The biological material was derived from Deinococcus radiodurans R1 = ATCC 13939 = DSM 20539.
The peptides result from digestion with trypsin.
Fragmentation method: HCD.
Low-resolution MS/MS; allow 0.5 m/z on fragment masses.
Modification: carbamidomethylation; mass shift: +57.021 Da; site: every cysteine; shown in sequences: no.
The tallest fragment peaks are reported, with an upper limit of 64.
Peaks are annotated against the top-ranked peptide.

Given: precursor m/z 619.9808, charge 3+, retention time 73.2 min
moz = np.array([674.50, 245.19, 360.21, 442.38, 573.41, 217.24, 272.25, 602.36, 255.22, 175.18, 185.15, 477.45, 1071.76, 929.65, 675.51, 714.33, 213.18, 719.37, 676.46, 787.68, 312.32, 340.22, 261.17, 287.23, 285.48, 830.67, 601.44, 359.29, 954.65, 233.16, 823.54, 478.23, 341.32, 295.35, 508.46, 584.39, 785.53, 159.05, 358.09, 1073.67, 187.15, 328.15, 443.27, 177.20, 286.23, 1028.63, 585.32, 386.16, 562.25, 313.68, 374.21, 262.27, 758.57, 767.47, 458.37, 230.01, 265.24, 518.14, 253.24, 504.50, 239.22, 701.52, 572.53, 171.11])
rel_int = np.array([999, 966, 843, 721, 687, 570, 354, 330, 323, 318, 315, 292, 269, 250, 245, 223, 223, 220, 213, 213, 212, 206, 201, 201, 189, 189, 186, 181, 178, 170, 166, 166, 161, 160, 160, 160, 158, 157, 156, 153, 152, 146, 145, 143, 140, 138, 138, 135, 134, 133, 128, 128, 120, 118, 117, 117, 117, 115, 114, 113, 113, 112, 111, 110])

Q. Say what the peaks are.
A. y1 +R = 175.18; y2 +P = 272.25; y4 +GL = 442.38; y5 +M = 573.41; y5^2 = 287.23; y6 +T = 674.50; y7 +I = 787.68; y11 = 1073.67; b6 = 601.44; b8 +IA = 785.53; y2-NH3 = 255.22; b8-H2O = 767.47; y4 isotope = 443.27; y6 isotope = 675.51

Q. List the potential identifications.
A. TFHTGGIAGGGDITMGLPR (confident, 99%)

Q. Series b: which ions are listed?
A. b6 and b8.

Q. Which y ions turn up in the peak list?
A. y1, y2, y4, y5, y6, y7 and y11.

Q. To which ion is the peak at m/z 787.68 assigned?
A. The signal at m/z 787.68 corresponds to y7, namely the last 7 residues (ITMGLPR), charge 1+.

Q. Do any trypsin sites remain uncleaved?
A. Zero missed sites.